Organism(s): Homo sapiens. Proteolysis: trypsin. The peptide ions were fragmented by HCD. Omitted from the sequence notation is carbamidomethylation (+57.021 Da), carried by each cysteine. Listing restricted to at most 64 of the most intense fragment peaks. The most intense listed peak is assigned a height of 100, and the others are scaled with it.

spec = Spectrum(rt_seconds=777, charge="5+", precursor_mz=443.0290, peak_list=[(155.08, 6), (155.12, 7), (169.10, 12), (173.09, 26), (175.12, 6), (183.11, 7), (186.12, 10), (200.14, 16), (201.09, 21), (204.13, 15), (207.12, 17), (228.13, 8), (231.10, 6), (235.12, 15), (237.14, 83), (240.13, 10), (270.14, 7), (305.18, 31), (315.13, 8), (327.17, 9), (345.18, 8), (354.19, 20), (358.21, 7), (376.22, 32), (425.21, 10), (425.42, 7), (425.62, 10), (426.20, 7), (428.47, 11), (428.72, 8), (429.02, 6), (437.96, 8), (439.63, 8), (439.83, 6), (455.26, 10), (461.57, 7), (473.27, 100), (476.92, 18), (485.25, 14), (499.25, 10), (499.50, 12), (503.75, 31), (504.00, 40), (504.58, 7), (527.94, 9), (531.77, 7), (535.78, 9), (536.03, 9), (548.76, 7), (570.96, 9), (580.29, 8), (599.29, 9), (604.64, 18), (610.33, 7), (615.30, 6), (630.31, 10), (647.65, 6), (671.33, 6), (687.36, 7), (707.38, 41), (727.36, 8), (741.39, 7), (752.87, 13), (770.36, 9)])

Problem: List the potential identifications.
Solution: AKAETEKAGKTGNSMPHPATGK (confidence 0.99)

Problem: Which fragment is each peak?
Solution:
- int AT-H2O, 155.08
- int PA, 169.10
- int AT, 173.09
- b2-NH3, 183.11
- y2-H2O, 186.12
- b2, 200.14
- int AE, 201.09
- y2, 204.13
- int PH-CO, 207.12
- y5-H2O(2+), 228.13
- int ET, 231.10
- int PH, 235.12
- y5(2+), 237.14
- int PAT, 270.14
- y3, 305.18
- int PATG, 327.17
- y7(2+), 354.19
- y4-H2O, 358.21
- y4, 376.22
- prec-NH3(5+), 439.63
- prec-NH3(5+) iso1, 439.83
- y5-H2O, 455.26
- y14(3+), 461.57
- y5, 473.27
- y15(3+), 485.25
- y16(3+), 527.94
- y11(2+), 548.76
- y17(3+), 570.96
- b17(3+), 580.29
- y12(2+), 599.29
- y18(3+), 604.64
- y6, 610.33
- b6, 630.31
- y19(3+), 647.65
- y20(3+), 671.33
- b14(2+), 687.36
- y7, 707.38
- y15(2+), 727.36
- b15(2+), 752.87